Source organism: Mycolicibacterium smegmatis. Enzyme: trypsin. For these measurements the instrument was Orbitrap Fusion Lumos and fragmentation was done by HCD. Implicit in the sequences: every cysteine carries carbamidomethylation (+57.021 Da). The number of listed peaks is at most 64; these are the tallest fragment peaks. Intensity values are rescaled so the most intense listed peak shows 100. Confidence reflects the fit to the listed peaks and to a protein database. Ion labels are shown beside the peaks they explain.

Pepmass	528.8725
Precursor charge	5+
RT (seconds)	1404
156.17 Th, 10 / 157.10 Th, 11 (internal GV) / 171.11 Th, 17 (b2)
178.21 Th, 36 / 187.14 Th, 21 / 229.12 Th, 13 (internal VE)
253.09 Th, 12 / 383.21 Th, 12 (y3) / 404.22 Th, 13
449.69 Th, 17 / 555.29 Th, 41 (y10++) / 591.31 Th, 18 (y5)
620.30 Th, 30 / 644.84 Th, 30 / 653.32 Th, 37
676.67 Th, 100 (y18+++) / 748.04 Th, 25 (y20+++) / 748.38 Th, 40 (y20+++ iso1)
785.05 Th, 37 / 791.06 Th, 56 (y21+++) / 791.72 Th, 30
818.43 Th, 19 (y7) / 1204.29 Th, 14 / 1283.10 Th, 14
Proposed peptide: LGVETIAVDRYENAPGHQVAHHAR 90%
Elemental formula: C114H178N38O35
Monoisotopic mass: 2639.3317 Da
Precursor mass error: -2.1 ppm
Share of listed intensity explained: 54%
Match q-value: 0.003
Organism: Mycolicibacterium smegmatis
Neutral mass: 2639.326 Da
Order not fixed by the main ion series: L1-G2, T5-I6, A7-A14, P15-H17, Q18-V19, A20-H21, H22-R24